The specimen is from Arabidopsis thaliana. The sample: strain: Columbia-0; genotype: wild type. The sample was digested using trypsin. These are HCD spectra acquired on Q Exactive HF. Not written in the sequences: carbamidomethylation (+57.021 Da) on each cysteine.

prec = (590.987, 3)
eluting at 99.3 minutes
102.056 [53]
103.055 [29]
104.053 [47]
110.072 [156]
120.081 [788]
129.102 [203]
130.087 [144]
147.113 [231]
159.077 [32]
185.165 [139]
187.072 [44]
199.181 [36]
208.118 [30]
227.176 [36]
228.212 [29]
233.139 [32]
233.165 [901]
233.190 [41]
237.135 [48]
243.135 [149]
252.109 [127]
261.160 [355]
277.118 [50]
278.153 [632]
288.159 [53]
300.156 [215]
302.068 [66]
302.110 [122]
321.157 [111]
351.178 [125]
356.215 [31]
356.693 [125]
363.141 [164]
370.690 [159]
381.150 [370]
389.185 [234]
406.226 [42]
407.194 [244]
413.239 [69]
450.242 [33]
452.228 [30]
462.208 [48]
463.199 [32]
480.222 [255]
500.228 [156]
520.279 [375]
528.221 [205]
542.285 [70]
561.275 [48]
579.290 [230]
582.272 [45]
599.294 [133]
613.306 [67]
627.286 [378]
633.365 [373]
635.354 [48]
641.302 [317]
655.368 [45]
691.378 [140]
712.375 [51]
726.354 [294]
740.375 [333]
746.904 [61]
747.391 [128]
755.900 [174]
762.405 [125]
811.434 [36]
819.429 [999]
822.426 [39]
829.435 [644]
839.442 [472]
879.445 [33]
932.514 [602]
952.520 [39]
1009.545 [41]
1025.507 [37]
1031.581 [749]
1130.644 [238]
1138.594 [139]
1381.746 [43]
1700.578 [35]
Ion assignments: 147.113 is y1 +K; 278.153 is y2 +M; 407.194 is y3 +E; 520.279 is y4 +L; 633.365 is y5 +L; 762.405 is y6 +E; 819.429 is y7 +G; 932.514 is y8 +I; 1031.581 is y9 +V; 1130.644 is y10 +V; 1381.746 is y12 +NH; 691.378 is y12++; 755.900 is y13++ +E; 829.435 is y14++ +F; 261.160 is b2 +IF; 641.302 is b5 +ENH; 321.157 is b5++; 740.375 is b6 +V; 370.690 is b6++; 839.442 is b7 +V; 952.520 is b8 +I; 1009.545 is b9 +G; 1138.594 is b10 +E; 129.102 is y1-H2O; 130.087 is y1-NH3; 389.185 is y3-H2O; 746.904 is y13-H2O++; 233.165 is a2; 613.306 is a5; 712.375 is a6; 159.077 is int. GE-CO; 187.072 is int. GE; 199.181 is int. LL-CO; 227.176 is int. LL; 237.135 is int. HV; 243.135 is int. EL; 252.109 is int. NH; 277.118 is int. FE; 300.156 is int. IGE; 351.178 is int. NHV; 356.215 is int. ELL; 363.141 is int. ENH-H2O; 381.150 is int. ENH; 413.239 is int. IGEL; 450.242 is int. NHVV; 480.222 is int. ENHV; 528.221 is int. FENH; 102.056 is Imm-E; 104.053 is Imm-M; 110.072 is Imm-H; 120.081 is Imm-F
Assignment: IFENHVVIGELLEMK - confident
Explained intensity: 83% | Backbone bonds with an ion: 13 of 14 | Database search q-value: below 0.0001 | Measured neutral mass: 1769.939 Da | Residues the ladder does not order: N4-H5